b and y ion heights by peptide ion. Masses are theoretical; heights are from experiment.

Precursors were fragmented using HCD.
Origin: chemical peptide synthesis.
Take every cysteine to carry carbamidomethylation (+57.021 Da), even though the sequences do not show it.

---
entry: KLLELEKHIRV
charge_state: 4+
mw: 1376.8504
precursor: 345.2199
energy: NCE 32
ions:
- mass: 242.186
  i: 136
  ion: "b2"
- mass: 262.669
  i: 364
  ion: "y4++"
- mass: 274.187
  i: 273
  ion: "y2"
- mass: 298.855
  i: 45
  ion: "y7+++"
- mass: 326.716
  i: 106
  ion: "y5++"
- mass: 355.270
  i: 121
  ion: "b3"
- mass: 387.271
  i: 561
  ion: "y3"
- mass: 391.238
  i: 106
  ion: "y6++"
- mass: 417.259
  i: 30
  ion: "y10+++"
- mass: 447.780
  i: 151
  ion: "y7++"
- mass: 484.313
  i: 30
  ion: "b4"
- mass: 512.301
  i: 61
  ion: "y8++"
- mass: 524.330
  i: 1000
  ion: "y4"
- mass: 568.843
  i: 61
  ion: "y9++"
- mass: 652.425
  i: 303
  ion: "y5"
- mass: 781.468
  i: 212
  ion: "y6"
- mass: 894.552
  i: 61
  ion: "y7"

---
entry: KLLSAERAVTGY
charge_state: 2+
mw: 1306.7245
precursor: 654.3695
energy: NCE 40
ions:
- mass: 182.081
  i: 269
  ion: "y1"
- mass: 239.103
  i: 135
  ion: "y2"
- mass: 242.186
  i: 135
  ion: "b2"
- mass: 355.270
  i: 96
  ion: "b3"
- mass: 399.745
  i: 19
  ion: "b7++"
- mass: 666.357
  i: 173
  ion: "y6"
- mass: 795.400
  i: 96
  ion: "y7"
- mass: 798.483
  i: 38
  ion: "b7"
- mass: 866.437
  i: 231
  ion: "y8"
- mass: 869.520
  i: 38
  ion: "b8"
- mass: 953.469
  i: 750
  ion: "y9"
- mass: 968.589
  i: 19
  ion: "b9"
- mass: 1066.553
  i: 1000
  ion: "y10"
- mass: 1179.637
  i: 423
  ion: "y11"

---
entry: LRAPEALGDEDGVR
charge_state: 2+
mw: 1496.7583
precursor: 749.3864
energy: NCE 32
ions:
- mass: 175.119
  i: 273
  ion: "y1"
- mass: 270.192
  i: 182
  ion: "b2"
- mass: 331.209
  i: 1000
  ion: "y3"
- mass: 341.230
  i: 91
  ion: "b3"
- mass: 446.236
  i: 91
  ion: "y4"
- mass: 567.325
  i: 91
  ion: "b5"
- mass: 575.278
  i: 364
  ion: "y5"
- mass: 579.275
  i: 91
  ion: "y11++"
- mass: 747.327
  i: 91
  ion: "y7"
- mass: 923.495
  i: 364
  ion: "b9"
- mass: 931.448
  i: 182
  ion: "y9"
- mass: 1157.543
  i: 273
  ion: "y11"
- mass: 1167.564
  i: 545
  ion: "b11"
- mass: 1228.580
  i: 182
  ion: "y12"

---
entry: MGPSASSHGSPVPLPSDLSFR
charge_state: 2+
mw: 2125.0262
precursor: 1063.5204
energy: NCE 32
ions:
- mass: 175.119
  i: 140
  ion: "y1"
- mass: 189.069
  i: 10
  ion: "b2"
- mass: 286.122
  i: 20
  ion: "b3"
- mass: 322.187
  i: 40
  ion: "y2"
- mass: 409.219
  i: 80
  ion: "y3"
- mass: 444.191
  i: 30
  ion: "b5"
- mass: 522.303
  i: 480
  ion: "y4"
- mass: 531.223
  i: 30
  ion: "b6"
- mass: 618.255
  i: 30
  ion: "b7"
- mass: 637.330
  i: 30
  ion: "y5"
- mass: 653.316
  i: 10
  ion: "b14++"
- mass: 724.362
  i: 40
  ion: "y6"
- mass: 754.896
  i: 140
  ion: "y14++"
- mass: 755.314
  i: 200
  ion: "b8"
- mass: 798.412
  i: 50
  ion: "y15++"
- mass: 812.336
  i: 170
  ion: "b9"
- mass: 821.415
  i: 600
  ion: "y7"
- mass: 841.928
  i: 90
  ion: "y16++"
- mass: 877.447
  i: 50
  ion: "y17++"
- mass: 899.368
  i: 400
  ion: "b10"
- mass: 934.499
  i: 60
  ion: "y8"
- mass: 969.489
  i: 210
  ion: "y19++"
- mass: 996.420
  i: 30
  ion: "b11"
- mass: 998.000
  i: 120
  ion: "y20++"
- mass: 1031.552
  i: 1000
  ion: "y9"
- mass: 1095.489
  i: 390
  ion: "b12"
- mass: 1130.620
  i: 50
  ion: "y10"
- mass: 1192.542
  i: 20
  ion: "b13"
- mass: 1227.673
  i: 800
  ion: "y11"
- mass: 1305.626
  i: 180
  ion: "b14"
- mass: 1314.705
  i: 250
  ion: "y12"
- mass: 1371.727
  i: 600
  ion: "y13"
- mass: 1508.786
  i: 180
  ion: "y14"
- mass: 1595.818
  i: 110
  ion: "y15"
- mass: 1604.737
  i: 70
  ion: "b17"
- mass: 1682.850
  i: 100
  ion: "y16"
- mass: 1753.887
  i: 20
  ion: "y17"
- mass: 1840.919
  i: 30
  ion: "y18"
- mass: 1951.922
  i: 10
  ion: "b20"

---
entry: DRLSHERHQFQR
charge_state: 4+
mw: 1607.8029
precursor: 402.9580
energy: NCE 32
ions:
- mass: 175.119
  i: 293
  ion: "y1"
- mass: 272.135
  i: 293
  ion: "b2"
- mass: 289.656
  i: 17
  ion: "y4++"
- mass: 291.160
  i: 483
  ion: "y6+++"
- mass: 298.823
  i: 17
  ion: "b7+++"
- mass: 303.178
  i: 310
  ion: "y2"
- mass: 305.159
  i: 103
  ion: "b5++"
- mass: 334.174
  i: 17
  ion: "y7+++"
- mass: 344.509
  i: 121
  ion: "b8+++"
- mass: 358.185
  i: 103
  ion: "y5++"
- mass: 379.860
  i: 310
  ion: "y8+++"
- mass: 385.219
  i: 172
  ion: "b3"
- mass: 387.195
  i: 103
  ion: "b9+++"
- mass: 408.871
  i: 69
  ion: "y9+++"
- mass: 436.236
  i: 328
  ion: "y6++"
- mass: 446.566
  i: 52
  ion: "y10+++"
- mass: 447.731
  i: 328
  ion: "b7++"
- mass: 450.246
  i: 466
  ion: "y3"
- mass: 472.251
  i: 379
  ion: "b4"
- mass: 478.904
  i: 52
  ion: "b11+++"
- mass: 500.757
  i: 1000
  ion: "y7++"
- mass: 516.260
  i: 276
  ion: "b8++"
- mass: 569.287
  i: 293
  ion: "y8++"
- mass: 578.305
  i: 207
  ion: "y4"
- mass: 580.289
  i: 103
  ion: "b9++"
- mass: 609.310
  i: 69
  ion: "b5"
- mass: 612.803
  i: 86
  ion: "y9++"
- mass: 653.824
  i: 17
  ion: "b10++"
- mass: 669.345
  i: 34
  ion: "y10++"
- mass: 715.363
  i: 86
  ion: "y5"
- mass: 738.353
  i: 52
  ion: "b6"
- mass: 894.454
  i: 17
  ion: "b7"

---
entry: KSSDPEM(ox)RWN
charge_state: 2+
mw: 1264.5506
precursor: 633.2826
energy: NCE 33
ions:
- mass: 133.061
  i: 105
  ion: "y1"
- mass: 216.134
  i: 145
  ion: "b2"
- mass: 303.166
  i: 66
  ion: "b3"
- mass: 418.193
  i: 1000
  ion: "b4"
- mass: 424.690
  i: 105
  ion: "y6++"
- mass: 474.216
  i: 39
  ion: "b8++"
- mass: 475.241
  i: 53
  ion: "y3"
- mass: 482.203
  i: 13
  ion: "y7++"
- mass: 567.256
  i: 39
  ion: "b9++"
- mass: 622.277
  i: 118
  ion: "y4"
- mass: 644.289
  i: 66
  ion: "b6"
- mass: 751.319
  i: 26
  ion: "y5"
- mass: 848.372
  i: 974
  ion: "y6"
- mass: 963.399
  i: 66
  ion: "y7"
- mass: 1050.431
  i: 171
  ion: "y8"
- mass: 1137.463
  i: 276
  ion: "y9"

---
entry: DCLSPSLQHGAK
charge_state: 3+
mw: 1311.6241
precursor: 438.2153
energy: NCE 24
ions:
- mass: 147.113
  i: 30
  ion: "y1"
- mass: 275.171
  i: 30
  ion: "y3"
- mass: 276.065
  i: 340
  ion: "b2"
- mass: 370.706
  i: 50
  ion: "y7++"
- mass: 389.149
  i: 40
  ion: "b3"
- mass: 412.230
  i: 60
  ion: "y4"
- mass: 419.233
  i: 1000
  ion: "y8++"
- mass: 462.749
  i: 680
  ion: "y9++"
- mass: 476.181
  i: 30
  ion: "b4"
- mass: 519.291
  i: 290
  ion: "y10++"
- mass: 540.289
  i: 50
  ion: "y5"
- mass: 599.306
  i: 20
  ion: "y11++"
- mass: 653.373
  i: 50
  ion: "y6"
- mass: 740.405
  i: 110
  ion: "y7"
- mass: 837.458
  i: 160
  ion: "y8"
- mass: 924.490
  i: 20
  ion: "y9"